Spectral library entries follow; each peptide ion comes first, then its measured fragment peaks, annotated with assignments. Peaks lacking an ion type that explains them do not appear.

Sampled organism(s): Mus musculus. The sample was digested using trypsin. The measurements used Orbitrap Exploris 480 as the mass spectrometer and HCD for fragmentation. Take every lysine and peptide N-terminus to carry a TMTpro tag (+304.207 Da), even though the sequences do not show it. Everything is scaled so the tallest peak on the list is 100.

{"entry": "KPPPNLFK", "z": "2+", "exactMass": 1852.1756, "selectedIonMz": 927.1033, "mz_array": [737.522, 1116.682, 1019.628, 709.526, 305.216, 451.323, 922.575, 598.393, 519.297, 510.319, 711.476, 422.244, 834.577, 569.313, 558.845, 120.082], "intensity_array": [100.00, 50.57, 27.37, 26.68, 19.78, 19.63, 15.71, 10.00, 6.71, 6.60, 4.14, 4.12, 3.51, 3.01, 2.65, 2.64], "ann": ["b1", "y7", "y6", "a1", "tag ion", "y1", "y5", "y2", "internal PPPNL", "y6^2", "y3", "internal PPNL", "b2", "internal PPNLF", "y7^2", "F immonium"]}
Confidence: 0.99